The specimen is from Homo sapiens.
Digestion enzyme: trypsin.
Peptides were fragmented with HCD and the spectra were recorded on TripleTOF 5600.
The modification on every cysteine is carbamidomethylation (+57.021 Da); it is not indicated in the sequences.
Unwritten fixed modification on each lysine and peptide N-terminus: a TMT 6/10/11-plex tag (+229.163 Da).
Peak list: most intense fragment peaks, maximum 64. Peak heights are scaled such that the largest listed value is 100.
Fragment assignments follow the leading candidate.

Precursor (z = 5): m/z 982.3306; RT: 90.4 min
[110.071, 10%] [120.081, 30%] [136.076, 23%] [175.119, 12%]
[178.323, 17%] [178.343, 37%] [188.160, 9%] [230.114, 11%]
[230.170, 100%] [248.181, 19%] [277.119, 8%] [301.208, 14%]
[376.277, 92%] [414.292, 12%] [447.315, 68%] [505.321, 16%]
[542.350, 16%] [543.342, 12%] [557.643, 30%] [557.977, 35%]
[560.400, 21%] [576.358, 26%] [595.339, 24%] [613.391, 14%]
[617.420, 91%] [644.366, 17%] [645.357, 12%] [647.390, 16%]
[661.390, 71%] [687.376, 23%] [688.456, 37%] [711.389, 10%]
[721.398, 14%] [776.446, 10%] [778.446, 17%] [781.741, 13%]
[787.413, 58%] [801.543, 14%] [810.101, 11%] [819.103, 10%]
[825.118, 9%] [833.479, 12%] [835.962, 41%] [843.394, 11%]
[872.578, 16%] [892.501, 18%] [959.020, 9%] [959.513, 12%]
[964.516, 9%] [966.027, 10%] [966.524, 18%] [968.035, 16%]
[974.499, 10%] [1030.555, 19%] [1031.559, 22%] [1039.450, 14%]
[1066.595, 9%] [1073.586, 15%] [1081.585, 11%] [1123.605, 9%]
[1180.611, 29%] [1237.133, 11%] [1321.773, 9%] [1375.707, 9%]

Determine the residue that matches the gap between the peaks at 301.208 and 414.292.
A gap of 113.084 fits leucine or isoleucine (L/I), residue mass 113.084.

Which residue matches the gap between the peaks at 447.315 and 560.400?
Delta = 113.085; match: leucine or isoleucine (L/I) (residue mass 113.084).

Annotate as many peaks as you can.
376.277 (y1 +K) | 447.315 (y2 +A) | 560.400 (y3 +L) | 617.420 (y4 +G) | 688.456 (y5 +A) | 801.543 (y6 +L) | 872.578 (y7 +A) | 301.208 (b1 +A) | 414.292 (b2 +I) | 542.350 (b3 +Q) | 613.391 (b4 +A) | 776.446 (b5 +Y) | 833.479 (b6 +G) | 964.516 (b7 +M) | 1321.773 (b8 +K) | 661.390 (b8^2) | 778.446 (b10^2 +PH) | 835.962 (b11^2 +D) | 557.643 (b11^3) | 892.501 (b12^2 +I) | 595.339 (b12^3) | 966.027 (b13^2 +F) | 644.366 (b13^3) | 1030.555 (b14^2 +E) | 687.376 (b14^3) | 1180.611 (b17^2 +AND) | 787.413 (b17^3) | 230.114 (TQ internal) | 277.119 (FE internal) | 110.071 (H immonium) | 120.081 (F immonium) | 136.076 (Y immonium) | 230.170 (whole tag) | 557.977 (b11^3 M+1) | 966.524 (b13^2 M+1)

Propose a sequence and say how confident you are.
AIQAYGMKPHDIFEANDLFENGNMTQVQTTLVALAGLAK (0.99)

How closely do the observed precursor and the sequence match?
Calculated m/z: 982.3267; error: +4.0 ppm.

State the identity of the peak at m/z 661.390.
m/z 661.390 = b8^2; the first 8 residues (AIQAYGMK), charge 2+.

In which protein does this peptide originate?
Calponin-3 (CNN3, Q15417), residues 92 to 130.